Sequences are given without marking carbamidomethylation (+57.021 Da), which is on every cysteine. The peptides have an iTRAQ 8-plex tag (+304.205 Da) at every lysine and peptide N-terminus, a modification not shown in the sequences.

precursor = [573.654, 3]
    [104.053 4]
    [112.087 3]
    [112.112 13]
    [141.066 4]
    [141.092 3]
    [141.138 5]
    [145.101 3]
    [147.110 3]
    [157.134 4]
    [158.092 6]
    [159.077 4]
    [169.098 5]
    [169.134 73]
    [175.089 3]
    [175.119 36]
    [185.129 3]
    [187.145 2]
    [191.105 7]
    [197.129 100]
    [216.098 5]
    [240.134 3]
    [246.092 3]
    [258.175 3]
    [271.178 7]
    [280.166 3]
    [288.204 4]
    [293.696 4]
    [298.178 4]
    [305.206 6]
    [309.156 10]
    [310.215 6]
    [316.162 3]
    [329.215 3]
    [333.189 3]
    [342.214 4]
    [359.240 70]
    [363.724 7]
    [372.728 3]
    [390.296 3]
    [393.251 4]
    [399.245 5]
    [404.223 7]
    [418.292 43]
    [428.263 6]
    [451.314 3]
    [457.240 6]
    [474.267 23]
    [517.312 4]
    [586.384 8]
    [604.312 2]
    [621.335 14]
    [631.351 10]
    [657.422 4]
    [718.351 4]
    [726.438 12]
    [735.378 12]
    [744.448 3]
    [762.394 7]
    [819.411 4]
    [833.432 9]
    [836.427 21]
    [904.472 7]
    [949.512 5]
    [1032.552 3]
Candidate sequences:
* IPAASAAAMNLASAR (confidence 99%)
Modified residues: only the fixed ones
Formula: C66[13C]7H127N22[15N]O22S
Bonds covered: 12 of 14
Peak labels:
    [104.053 4] [imm. M]
    [112.087 3] [imm. R-NH3]
    [112.112 13] [?]
    [141.066 4] [?]
    [141.092 3] [?]
    [141.138 5] [?]
    [145.101 3] [?]
    [147.110 3] [?]
    [157.134 4] [?]
    [158.092 6] [y1-NH3]
    [159.077 4] [?]
    [169.098 5] [?]
    [169.134 73] [?]
    [175.089 3] [?]
    [175.119 36] [y1]
    [185.129 3] [?]
    [187.145 2] [?]
    [191.105 7] [?]
    [197.129 100] [?]
    [216.098 5] [?]
    [240.134 3] [internal-PAA]
    [246.092 3] [?]
    [258.175 3] [?]
    [271.178 7] [?]
    [280.166 3] [?]
    [288.204 4] [?]
    [293.696 4] [?]
    [298.178 4] [?]
    [305.206 6] [?]
    [309.156 10] [?]
    [310.215 6] [?]
    [316.162 3] [y3-NH3]
    [329.215 3] [?]
    [333.189 3] [y3]
    [342.214 4] [?]
    [359.240 70] [?]
    [363.724 7] [?]
    [372.728 3] [?]
    [390.296 3] [a1]
    [393.251 4] [?]
    [399.245 5] [?]
    [404.223 7] [y4]
    [418.292 43] [b1]
    [428.263 6] [?]
    [451.314 3] [?]
    [457.240 6] [?]
    [474.267 23] [?]
    [517.312 4] [y5]
    [586.384 8] [b3]
    [604.312 2] [?]
    [621.335 14] [?]
    [631.351 10] [y6]
    [657.422 4] [b4]
    [718.351 4] [?]
    [726.438 12] [b5-H2O]
    [735.378 12] [?]
    [744.448 3] [b5]
    [762.394 7] [y7]
    [819.411 4] [?]
    [833.432 9] [y8]
    [836.427 21] [?]
    [904.472 7] [y9]
    [949.512 5] [?]
    [1032.552 3] [?]

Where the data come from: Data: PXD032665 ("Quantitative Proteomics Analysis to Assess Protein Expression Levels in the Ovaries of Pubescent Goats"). The origin of the sample is Capra hircus. Sample conditions: strain: Anhui white goat; material: ovary; itraq mix: prepubertal and pubertal ovaries. Proteolysis was carried out with trypsin. Instrument used: Q Exactive HF.